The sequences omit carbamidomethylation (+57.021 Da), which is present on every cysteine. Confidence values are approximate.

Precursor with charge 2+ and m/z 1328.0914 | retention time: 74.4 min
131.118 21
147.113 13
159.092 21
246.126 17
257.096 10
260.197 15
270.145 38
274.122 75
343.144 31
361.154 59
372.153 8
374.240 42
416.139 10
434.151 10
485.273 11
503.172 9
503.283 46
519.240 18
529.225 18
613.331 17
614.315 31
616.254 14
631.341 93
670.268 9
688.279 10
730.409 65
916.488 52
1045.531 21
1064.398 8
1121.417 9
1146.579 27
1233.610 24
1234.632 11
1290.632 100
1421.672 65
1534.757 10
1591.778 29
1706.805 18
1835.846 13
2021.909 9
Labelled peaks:
y1+	147.113
imm(W)	159.092
a2+	246.126
y2+	260.197
b2+	274.122
b3-H2O+	343.144
b3+	361.154
internal QEN	372.153
y3+	374.240
internal CSW-H2O	416.139
internal CSW	434.151
y4-H2O+	485.273
y4+	503.283
b4-H2O+	529.225
y5-H2O+	613.331
y5-NH3+	614.315
b5-H2O+	616.254
y5+	631.341
y6+	730.409
y7+	916.488
y8+	1045.531
b9+	1064.398
b10+	1121.417
y9+	1146.579
y10+	1233.610
y11+	1290.632
y12+	1421.672
y13+	1534.757
y14+	1591.778
y15+	1706.805
y16+	1835.846
y18+	2021.909
Sequence: LCSWSGEEDGLMGSTEWVQENLK (near certain, 99%)
Mods: only the fixed ones | Formula: C113H171N29O41S2 | Calculated mass: 2654.1629 Da | Mass error: +2.0 ppm | Cleavages seen: 19 of 22 | From protein: Aminopeptidase NAALADL1-like (LOC116297040, A0A6P8HXE0) | Measured neutral mass: 2654.168 Da

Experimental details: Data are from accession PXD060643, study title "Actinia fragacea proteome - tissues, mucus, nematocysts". Species of origin: Actinia fragacea. Conditions of this sample: extract: SDT buffer protein extract, trypsin digest. Enzyme used for proteolysis: trypsin. The measurements used Q Exactive HF as the mass spectrometer and HCD for fragmentation.